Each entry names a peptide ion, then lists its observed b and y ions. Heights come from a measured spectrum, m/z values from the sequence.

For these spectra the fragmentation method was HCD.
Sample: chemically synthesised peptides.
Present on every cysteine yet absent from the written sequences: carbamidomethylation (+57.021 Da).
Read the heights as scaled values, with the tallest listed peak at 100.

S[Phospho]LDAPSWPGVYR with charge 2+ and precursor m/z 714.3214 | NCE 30
175.119 5 y1+
281.090 10 b2+
338.182 6 y2+
396.117 24 b3+
467.154 4 b4+
481.248 20 y8++
494.272 3 y4+
516.767 10 y9++
591.325 49 y5+
777.404 8 y6+
864.436 10 y7+
961.489 100 y8+
1032.526 20 y9+
1147.553 13 y10+

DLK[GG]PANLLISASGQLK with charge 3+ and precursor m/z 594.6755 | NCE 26
147.113 2 y1+
229.118 6 b2+
260.197 2 y2+
345.693 2 y7++
377.198 2 b6++
402.235 11 y8++
433.740 20 b7++
445.277 11 y4+
458.777 1 y9++
471.256 21 b3+
490.282 17 b8++
532.309 24 y5+
546.824 6 b9++
590.340 3 b10++
603.346 30 y6+
639.346 3 b5+
656.385 10 y13++
690.378 100 y7+
753.389 16 b6+
777.454 13 y14++
803.462 78 y8+
866.473 50 b7+
916.546 11 y9+
979.557 37 b8+
1092.641 3 b9+

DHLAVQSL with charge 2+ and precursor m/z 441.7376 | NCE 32
110.071 5 imm H
132.102 48 y1+
219.134 48 y2+
253.093 55 b2+
366.177 64 b3+
437.214 100 b4+
536.283 65 b5+
664.341 15 b6+
751.373 5 b7+

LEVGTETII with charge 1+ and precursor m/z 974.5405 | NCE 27
243.134 46 b2+
245.186 7 y2+
342.202 22 b3+
346.234 4 y3+
399.224 17 b4+
475.276 6 y4+
500.271 28 b5+
576.324 6 y5+
629.314 48 b6+
633.345 4 y6+
730.362 100 b7+
732.414 33 y7+
843.446 50 b8+

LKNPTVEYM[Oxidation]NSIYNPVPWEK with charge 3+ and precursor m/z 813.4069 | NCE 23
147.113 7 y1+
242.186 15 b2+
276.155 5 y2+
356.229 10 b3+
378.208 7 y6++
435.229 7 y7++
462.235 2 y3+
516.761 11 y8++
546.773 4 b9++
554.330 3 b5+
559.287 100 y4+
573.303 1 y9++
603.795 7 b10++
616.819 1 y10++
647.311 26 b11++
653.398 18 b6+
658.356 4 y5+
703.853 19 b12++
747.358 2 y12++
755.409 75 y6+
782.441 12 b7+
785.385 17 b13++
828.890 8 y13++
842.406 26 b14++
869.452 50 y7+
890.932 7 b15++
893.411 7 y14++
940.467 20 b16++
945.504 6 b8+
1032.515 85 y8+
1041.996 10 y17++
1092.539 4 b9+
1099.017 4 y18++
1145.599 19 y9+
1232.631 4 y10+
1293.614 4 b11+
1346.674 4 y11+
1406.698 8 b12+
1569.762 2 b13+

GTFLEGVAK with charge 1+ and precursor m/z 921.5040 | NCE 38
147.113 44 y1+
159.076 12 b2+
218.150 100 y2+
306.145 49 b3+
317.218 19 y3+
374.240 81 y4+
419.229 14 b4+
503.282 28 y5+
548.271 5 b5+
605.293 7 b6+
616.366 12 y6+
763.435 2 y7+

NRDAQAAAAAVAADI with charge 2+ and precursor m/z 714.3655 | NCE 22
132.102 3 y1+
247.129 16 y2+
318.166 8 y3+
389.203 20 y4+
399.696 6 b8++
435.215 28 b9++
457.215 1 b4+
470.733 85 b10++
488.271 12 y5+
520.268 100 b11++
555.786 92 b12++
559.309 6 y6+
585.274 4 b5+
591.305 26 b13++
630.346 5 y7+
648.818 29 b14++
656.311 6 b6+
701.383 3 y8+
727.348 11 b7+
772.420 1 y9+
798.385 14 b8+
869.422 18 b9+
940.460 32 b10+
1039.528 32 b11+
1110.565 12 b12+
1181.602 4 b13+
1296.629 3 b14+

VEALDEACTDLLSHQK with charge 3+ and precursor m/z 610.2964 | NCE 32
147.113 7 y1+
229.118 100 b2+
275.171 9 y2+
300.155 48 b3+
412.230 14 y3+
471.256 1 y8++
499.262 34 y4+
528.266 2 b5+
551.271 8 y9++
586.790 11 y10++
612.346 18 y5+
651.311 8 y11++
657.309 4 b6+
708.825 24 y12++
725.430 16 y6+
728.346 3 b7+
765.367 13 y13++
800.885 24 y14++
840.457 16 y7+
865.407 6 y15++
941.505 25 y8+
989.424 2 b9+
1101.536 27 y9+
1104.451 1 b10+
1172.573 17 y10+
1301.615 5 y11+
1416.642 9 y12+
1417.651 9 b13+

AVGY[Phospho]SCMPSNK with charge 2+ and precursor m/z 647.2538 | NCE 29
147.113 6 y1+
171.113 25 b2+
228.134 9 b3+
261.156 5 y2+
348.188 5 y3+
445.241 67 y4+
471.164 7 b4+
562.201 18 y9++
576.281 12 y5+
611.735 14 y10++
718.227 1 b6+
736.312 9 y6+
823.344 35 y7+
849.267 5 b7+
1066.373 11 y8+
1123.395 100 y9+

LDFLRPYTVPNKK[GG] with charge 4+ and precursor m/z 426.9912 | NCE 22
229.118 33 b2+
261.156 2 y1+
300.677 57 y4++
323.190 3 b5++
350.211 3 y5++
354.198 1 y8+++
376.187 3 b3+
389.251 3 y2+
443.926 1 y10+++
453.248 2 b7++
492.949 5 y11+++
503.294 5 y3+
503.771 17 b8++
530.793 3 y8++
553.306 3 b9++
600.346 100 y4+
608.844 5 y9++
645.372 2 b5+
665.385 9 y10++
699.415 3 y5+
800.462 1 y6+
905.488 2 b7+
1006.536 4 b8+
1105.604 1 b9+